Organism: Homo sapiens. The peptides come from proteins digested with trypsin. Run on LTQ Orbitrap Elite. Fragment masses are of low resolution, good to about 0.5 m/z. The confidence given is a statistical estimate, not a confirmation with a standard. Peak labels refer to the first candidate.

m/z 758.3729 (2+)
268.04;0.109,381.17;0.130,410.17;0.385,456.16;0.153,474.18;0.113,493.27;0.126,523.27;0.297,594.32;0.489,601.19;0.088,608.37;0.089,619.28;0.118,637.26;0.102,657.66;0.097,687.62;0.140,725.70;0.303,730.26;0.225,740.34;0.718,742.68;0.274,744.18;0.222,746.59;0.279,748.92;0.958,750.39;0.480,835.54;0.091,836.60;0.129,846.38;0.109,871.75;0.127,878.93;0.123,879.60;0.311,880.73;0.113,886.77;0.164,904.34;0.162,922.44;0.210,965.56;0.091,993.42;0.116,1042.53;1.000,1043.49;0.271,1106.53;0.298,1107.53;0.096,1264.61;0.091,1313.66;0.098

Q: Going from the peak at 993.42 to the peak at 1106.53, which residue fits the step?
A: A gap of 113.11 fits leucine or isoleucine (L/I), residue mass 113.08.

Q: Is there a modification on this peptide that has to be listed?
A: Yes, record a heavy SILAC label on R15.

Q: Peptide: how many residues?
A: It contains 15 residues.

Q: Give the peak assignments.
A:
y4: 410.17
y5: 523.27
y6: 594.32
y8: 750.39
y9: 879.60
y10: 1042.53
y13: 1313.66
y13²⁺: 657.66
b5: 474.18
b6: 637.26
b9: 922.44
b10: 993.42
b11: 1106.53
b5-H2O: 456.16
b6-H2O: 619.28
b9-H2O: 904.34
precursor-H2O²⁺: 748.92
y9+i: 880.73
y10+i: 1043.49
b11+i: 1107.53

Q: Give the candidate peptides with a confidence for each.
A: TTDGVYEGVAIGGDR(+6.02) (prob. 99%)

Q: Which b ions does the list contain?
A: b5, b6, b9, b10 and b11.